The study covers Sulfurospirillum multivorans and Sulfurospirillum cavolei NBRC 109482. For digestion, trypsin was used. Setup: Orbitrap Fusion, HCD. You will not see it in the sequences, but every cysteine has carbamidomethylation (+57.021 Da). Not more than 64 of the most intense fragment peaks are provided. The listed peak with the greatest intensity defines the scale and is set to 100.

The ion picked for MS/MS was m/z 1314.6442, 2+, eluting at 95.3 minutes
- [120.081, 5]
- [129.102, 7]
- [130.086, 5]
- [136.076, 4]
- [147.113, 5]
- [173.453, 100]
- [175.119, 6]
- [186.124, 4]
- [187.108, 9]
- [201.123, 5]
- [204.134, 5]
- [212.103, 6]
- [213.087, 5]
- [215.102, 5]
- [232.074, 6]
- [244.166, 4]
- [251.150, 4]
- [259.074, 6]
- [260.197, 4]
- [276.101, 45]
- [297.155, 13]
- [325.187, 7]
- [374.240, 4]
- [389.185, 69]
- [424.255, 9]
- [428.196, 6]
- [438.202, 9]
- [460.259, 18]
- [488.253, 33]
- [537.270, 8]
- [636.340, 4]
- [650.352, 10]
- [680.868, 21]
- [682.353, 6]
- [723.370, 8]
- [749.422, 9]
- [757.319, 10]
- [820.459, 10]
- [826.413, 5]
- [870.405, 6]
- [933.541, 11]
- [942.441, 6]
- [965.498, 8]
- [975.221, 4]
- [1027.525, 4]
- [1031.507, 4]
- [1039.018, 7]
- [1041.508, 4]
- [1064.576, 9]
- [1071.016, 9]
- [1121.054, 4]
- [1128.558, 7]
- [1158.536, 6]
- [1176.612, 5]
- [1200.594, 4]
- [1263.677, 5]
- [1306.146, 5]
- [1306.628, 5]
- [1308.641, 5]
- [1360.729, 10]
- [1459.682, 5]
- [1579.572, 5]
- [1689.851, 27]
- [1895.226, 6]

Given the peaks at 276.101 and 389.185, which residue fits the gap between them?
A residue mass of 113.084, that of leucine or isoleucine (L/I), matches the observed gap of 113.084.

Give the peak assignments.
147.11 [y1]; 204.13 [y2]; 438.20 [y4]; 537.27 [y5]; 636.34 [y6]; 723.37 [y7]; 965.50 [y9]; 1128.56 [y10]; 1459.68 [y13]; 1071.02 [y20²⁺]; 276.10 [b2]; 389.19 [b3]; 488.25 [b4]; 129.10 [y1-H2O]; 130.09 [y1-NH3]; 186.12 [y2-H2O]; 187.11 [y2-NH3]; 1039.02 [y20-CH4SO²⁺]; 212.10 [b2-CH4SO]; 259.07 [b2-NH3]; 325.19 [b3-CH4SO]; 424.26 [b4-CH4SO]; 460.26 [a4]; 136.08 [imm(Y)]

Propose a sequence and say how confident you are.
{"M(+15.99)QLVPSGVQNVMEAYLESVVSM(+15.99)GK": "near certain"}

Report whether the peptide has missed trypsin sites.
Missed sites: 0.